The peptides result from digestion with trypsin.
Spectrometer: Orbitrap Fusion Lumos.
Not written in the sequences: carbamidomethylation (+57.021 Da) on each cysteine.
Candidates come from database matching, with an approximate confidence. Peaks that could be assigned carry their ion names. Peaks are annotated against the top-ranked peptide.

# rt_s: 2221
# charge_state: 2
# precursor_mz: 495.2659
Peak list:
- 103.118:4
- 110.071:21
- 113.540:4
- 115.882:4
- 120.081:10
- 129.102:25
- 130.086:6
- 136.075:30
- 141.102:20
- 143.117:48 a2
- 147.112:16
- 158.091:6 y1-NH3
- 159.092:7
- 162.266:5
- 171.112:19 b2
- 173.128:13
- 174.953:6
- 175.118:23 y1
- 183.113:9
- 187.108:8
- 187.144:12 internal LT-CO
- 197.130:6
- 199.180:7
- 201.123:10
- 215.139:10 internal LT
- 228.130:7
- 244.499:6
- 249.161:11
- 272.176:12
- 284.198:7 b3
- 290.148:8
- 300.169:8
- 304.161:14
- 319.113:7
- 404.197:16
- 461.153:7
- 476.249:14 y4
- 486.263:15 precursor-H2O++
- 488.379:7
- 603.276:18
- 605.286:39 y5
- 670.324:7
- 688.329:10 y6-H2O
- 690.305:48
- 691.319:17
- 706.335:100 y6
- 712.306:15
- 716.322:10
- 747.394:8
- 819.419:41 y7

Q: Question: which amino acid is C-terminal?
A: Arginine (R)

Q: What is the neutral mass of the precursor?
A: Neutral mass = 2 × (m/z − 1.00728) = 988.517 Da.

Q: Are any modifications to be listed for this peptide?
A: None to report.

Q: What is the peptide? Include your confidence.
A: GLLTEEATR
Confidence in the match: confident

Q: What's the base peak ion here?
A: Ion y6 is the peak at m/z 706.335: the last 6 residues (TEEATR), charge 1+.

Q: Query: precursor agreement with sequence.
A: From the calculated m/z, 495.2667, an error of -1.7 ppm follows.

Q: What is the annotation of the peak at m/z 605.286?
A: m/z 605.286: y5, the last 5 residues (EEATR), charge 1+.

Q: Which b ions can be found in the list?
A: b2 and b3.